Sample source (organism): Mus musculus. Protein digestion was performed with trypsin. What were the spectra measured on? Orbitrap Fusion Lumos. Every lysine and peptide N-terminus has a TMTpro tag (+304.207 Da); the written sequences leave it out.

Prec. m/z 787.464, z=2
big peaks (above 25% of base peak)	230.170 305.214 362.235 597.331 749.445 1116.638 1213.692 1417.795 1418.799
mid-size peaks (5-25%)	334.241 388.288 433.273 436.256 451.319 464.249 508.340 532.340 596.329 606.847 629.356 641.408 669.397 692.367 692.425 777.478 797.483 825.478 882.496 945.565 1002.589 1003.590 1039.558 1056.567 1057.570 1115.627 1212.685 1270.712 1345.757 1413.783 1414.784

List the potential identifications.
GPP[Oxidation]GPVGPSGK
P(correct): 90%

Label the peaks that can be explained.
451.319,y1
508.340,y2
692.425,y4
749.445,y5
945.565,y7
1002.589,y8
1115.627,y9
1212.685,y10
606.847,y10^2
362.235,b1
629.356,b4
825.478,b6
882.496,b7
334.241,a1
797.483,a6
464.249,int. PP[Oxidation]GPV
305.214,whole tag

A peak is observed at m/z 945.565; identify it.
That's y7 at m/z 945.565, in other words the last 7 residues (PVGPSGK), charge 1+.